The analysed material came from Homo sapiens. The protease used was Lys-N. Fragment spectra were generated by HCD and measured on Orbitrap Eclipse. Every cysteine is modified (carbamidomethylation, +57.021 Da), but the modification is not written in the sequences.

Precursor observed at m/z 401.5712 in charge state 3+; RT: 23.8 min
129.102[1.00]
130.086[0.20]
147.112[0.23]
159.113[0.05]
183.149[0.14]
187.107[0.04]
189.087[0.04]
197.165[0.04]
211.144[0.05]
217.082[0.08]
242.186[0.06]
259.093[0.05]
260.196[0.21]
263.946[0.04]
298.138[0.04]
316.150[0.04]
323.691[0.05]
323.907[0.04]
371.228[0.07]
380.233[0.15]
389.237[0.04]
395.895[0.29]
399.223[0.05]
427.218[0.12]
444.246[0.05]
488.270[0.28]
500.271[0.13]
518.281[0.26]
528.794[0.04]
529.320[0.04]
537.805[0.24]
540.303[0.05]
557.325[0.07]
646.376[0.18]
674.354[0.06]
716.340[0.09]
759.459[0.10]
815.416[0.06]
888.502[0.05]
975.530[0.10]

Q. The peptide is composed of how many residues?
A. 10 residues in total.

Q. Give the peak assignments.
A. 129.102 [y1-H2O+], 130.086 [y1-NH3+], 147.112 [y1+], 159.113 [internal VS-CO], 187.107 [internal VS], 189.087 [internal SE-CO], 211.144 [b2-NH3+], 217.082 [internal SE], 242.186 [y2-H2O+], 259.093 [internal EE], 260.196 [y2+], 298.138 [internal VSE-H2O], 316.150 [internal VSE], 323.691 [y5++], 371.228 [y3-H2O+], 380.233 [y6++], 389.237 [y3+], 395.895 [p-NH3+++], 399.223 [b7-NH3++], 427.218 [b4-NH3+], 444.246 [b4+], 488.270 [y8++], 500.271 [y4-H2O+], 518.281 [y4+], 528.794 [b9++], 537.805 [y9++], 540.303 [b5-NH3+], 557.325 [b5+], 646.376 [y5+], 759.459 [y6+], 888.502 [y7+], 975.530 [y8+]

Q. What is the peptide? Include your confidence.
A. KVSELKEELK
ID confidence: almost certain, 99%

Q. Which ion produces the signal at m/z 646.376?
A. m/z 646.376 = y5+; the last 5 residues (KEELK), charge 1+.

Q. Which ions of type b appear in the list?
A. b4, b5 and b9.